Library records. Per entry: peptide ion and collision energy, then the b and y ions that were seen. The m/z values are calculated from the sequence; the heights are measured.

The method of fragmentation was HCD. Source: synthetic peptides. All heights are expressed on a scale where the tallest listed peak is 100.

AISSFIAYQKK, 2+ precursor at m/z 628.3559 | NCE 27
147.113/9% "y1"
185.128/35% "b2"
272.160/11% "b3"
275.208/9% "y2"
359.193/2% "b4"
403.266/3% "y3"
449.263/5% "y7^2"
492.779/11% "y8^2"
506.261/11% "b5"
536.295/68% "y9^2"
566.330/15% "y4"
592.837/10% "y10^2"
619.345/12% "b6"
637.367/36% "y5"
690.382/2% "b7"
750.451/35% "y6"
897.519/22% "y7"
984.551/22% "y8"
1071.583/100% "y9"

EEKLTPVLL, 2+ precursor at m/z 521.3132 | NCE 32
132.102/58% "y1"
245.186/59% "y2"
349.690/32% "b6^2"
399.224/9% "b7^2"
441.307/22% "y4"
455.766/3% "b8^2"
500.271/3% "b4"
601.319/57% "b5"
698.372/17% "b6"
797.440/100% "b7"
910.524/21% "b8"

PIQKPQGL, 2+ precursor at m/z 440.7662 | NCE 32
132.102/5% "y1"
189.123/5% "y2"
211.144/18% "b2"
317.182/5% "y3"
335.698/3% "y6^2"
339.203/11% "b3"
392.240/1% "y7^2"
414.235/100% "y4"
467.298/3% "b4"
542.330/25% "y5"
670.388/33% "y6"
692.409/2% "b6"
749.430/2% "b7"
783.472/21% "y7"

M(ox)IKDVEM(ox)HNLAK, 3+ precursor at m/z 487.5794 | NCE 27
147.113/83% "y1"
218.150/33% "y2"
261.127/17% "b2"
291.672/25% "y5^2"
331.234/17% "y3"
365.189/75% "y6^2"
366.683/8% "b6^2"
440.201/8% "b7^2"
479.245/67% "y8^2"
504.249/50% "b4"
508.731/17% "b8^2"
536.758/67% "y9^2"
565.752/83% "b9^2"
582.336/50% "y5"
600.806/100% "y10^2"
603.317/25% "b5"
622.294/83% "b10^2"
657.348/17% "y11^2"
657.813/75% "b11^2"
729.371/17% "y6"
732.360/42% "b6"

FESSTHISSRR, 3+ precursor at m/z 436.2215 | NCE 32
175.119/20% "y1"
253.146/1% "y4^2"
277.118/7% "b2"
309.688/1% "y5^2"
378.217/5% "y6^2"
428.741/6% "y7^2"
472.257/10% "y8^2"
505.284/5% "y4"
515.773/100% "y9^2"
580.294/41% "y10^2"
618.368/3% "y5"

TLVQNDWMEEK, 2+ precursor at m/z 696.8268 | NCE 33
147.113/10% "y1"
215.139/100% "b2"
276.155/12% "y2"
314.207/10% "b3"
405.198/12% "y3"
536.238/20% "y4"
540.227/3% "y8^2"
556.309/2% "b5"
589.761/3% "y9^2"
722.318/22% "y5"
837.345/13% "y6"
951.388/40% "y7"
1079.446/33% "y8"
1178.515/40% "y9"

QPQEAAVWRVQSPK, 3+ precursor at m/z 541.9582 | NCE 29
147.113/12% "y1"
244.166/35% "y2"
331.198/11% "y3"
354.177/3% "b3"
357.716/9% "y6^2"
450.756/35% "y7^2"
500.290/52% "y8^2"
535.809/79% "y9^2"
571.327/98% "y10^2"
635.849/100% "y11^2"
690.855/16% "b12^2"
699.878/64% "y12^2"
739.381/22% "b13^2"
748.404/3% "y13^2"
900.505/13% "y7"

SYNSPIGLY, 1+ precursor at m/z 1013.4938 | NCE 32
182.081/13% "y1"
251.103/34% "b2"
295.165/4% "y2"
352.187/8% "y3"
365.146/27% "b3"
452.178/36% "b4"
465.271/6% "y4"
549.230/19% "b5"
562.324/100% "y5"
649.356/18% "y6"
662.314/10% "b6"
719.336/12% "b7"
832.420/13% "b8"

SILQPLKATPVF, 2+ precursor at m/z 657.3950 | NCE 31
166.086/23% "y1"
201.123/67% "b2"
265.155/4% "y2"
314.207/32% "b3"
362.207/28% "y3"
436.766/8% "y8^2"
442.266/16% "b4"
463.255/6% "y4"
476.795/2% "b9^2"
525.321/6% "b10^2"
539.319/3% "b5"
652.403/2% "b6"
662.387/6% "y6"
775.471/2% "y7"
851.535/5% "b8"
872.524/100% "y8"
952.583/25% "b9"
1000.583/5% "y9"
1113.667/6% "y10"
1148.704/6% "b11"

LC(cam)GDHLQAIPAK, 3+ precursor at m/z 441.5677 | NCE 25
147.113/9% "y1"
218.150/3% "y2"
274.122/8% "b2"
292.118/2% "b5^2"
315.203/40% "y3"
348.660/1% "b6^2"
370.737/1% "y7^2"
412.690/2% "b7^2"
428.287/3% "y4"
439.266/7% "y8^2"
448.208/4% "b8^2"
496.780/2% "y9^2"
499.324/6% "y5"
504.750/1% "b9^2"
525.291/60% "y10^2"
583.229/8% "b5"
605.306/100% "y11^2"
627.382/8% "y6"
696.313/1% "b6"
740.466/4% "y7"
895.409/17% "b8"
1008.493/3% "b9"

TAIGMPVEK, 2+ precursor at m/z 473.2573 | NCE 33
147.113/5% "y1"
173.092/54% "b2"
276.155/23% "y2"
286.176/2% "b3"
343.198/2% "b4"
375.224/4% "y3"
387.215/2% "y7^2"
472.277/100% "y4"
603.317/12% "y5"
660.339/88% "y6"
773.423/51% "y7"
844.460/6% "y8"

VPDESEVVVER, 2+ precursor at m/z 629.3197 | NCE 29
175.119/4% "y1"
197.128/5% "b2"
304.162/3% "y2"
312.155/3% "b3"
403.230/6% "y3"
441.198/3% "b4"
502.298/9% "y4"
579.786/100% "y10^2"
601.367/9% "y5"
657.273/4% "b6"
730.409/7% "y6"
756.341/2% "b7"
817.441/14% "y7"
855.409/1% "b8"
946.484/10% "y8"
1061.511/21% "y9"
1158.564/7% "y10"

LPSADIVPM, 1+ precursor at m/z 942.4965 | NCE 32
211.144/6% "b2"
247.111/22% "y2"
298.176/4% "b3"
346.180/3% "y3"
369.213/4% "b4"
484.240/100% "b5"
597.324/41% "b6"
696.393/17% "b7"

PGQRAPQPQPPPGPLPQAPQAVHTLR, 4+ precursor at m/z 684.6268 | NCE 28
155.081/75% "b2"
175.119/17% "y1"
368.198/25% "b7^2"
416.725/17% "b8^2"
461.267/42% "y8^2"
480.754/58% "b9^2"
526.310/8% "y4"
529.281/17% "b10^2"
560.318/33% "y16^3"
592.669/83% "y17^3"
609.341/25% "y11^2"
654.844/8% "b13^2"
696.415/8% "y6"
735.390/58% "b7"
759.912/17% "b15^2"
791.447/42% "y15^2"
839.973/75% "y16^2"
888.499/100% "y17^2"
921.526/42% "y8"
960.501/83% "b9"
992.564/8% "y9"
1217.675/17% "y11"